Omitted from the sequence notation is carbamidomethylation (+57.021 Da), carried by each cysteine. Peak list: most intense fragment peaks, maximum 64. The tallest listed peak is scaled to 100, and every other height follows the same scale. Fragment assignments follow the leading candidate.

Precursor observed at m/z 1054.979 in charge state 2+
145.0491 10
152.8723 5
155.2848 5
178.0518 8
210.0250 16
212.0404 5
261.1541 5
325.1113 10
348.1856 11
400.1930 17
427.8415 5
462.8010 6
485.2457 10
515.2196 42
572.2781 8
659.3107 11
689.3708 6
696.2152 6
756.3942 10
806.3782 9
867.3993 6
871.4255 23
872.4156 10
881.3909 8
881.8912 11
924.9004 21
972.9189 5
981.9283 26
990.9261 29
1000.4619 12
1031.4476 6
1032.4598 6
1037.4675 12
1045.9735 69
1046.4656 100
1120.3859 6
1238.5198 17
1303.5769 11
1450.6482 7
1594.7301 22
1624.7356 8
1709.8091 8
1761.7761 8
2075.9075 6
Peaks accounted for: 261.1541 (y2+); 348.1856 (y3+); 400.1930 (b3+); 485.2457 (y4+); 515.2196 (b4+); 572.2781 (y5+); 659.3107 (y6+); 756.3942 (b6+); 806.3782 (y7+); 871.4255 (b7+); 881.3909 (b15++); 881.8912 (b15++ isotope); 924.9004 (b16++); 972.9189 (b17-H2O++); 981.9283 (b17++); 1000.4619 (b8+); 1045.9735 (precursor-H2O++); 1046.4656 (precursor-NH3++); 1238.5198 (y11+); 1303.5769 (b11+); 1450.6482 (b12+); 1594.7301 (y14+); 1624.7356 (b14+); 1761.7761 (b15+)
Likeliest peptide: RQDDIKDESSEFSSHSNK
ID confidence: 99%
Modified residues: none
Formula: C85H133N27O36
Order not shown by the fragments: R1-D3, I5-K6, S9-E11

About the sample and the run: The study covers Homo sapiens and Mus musculus. Proteins were cut into peptides with trypsin. The data come from Q Exactive.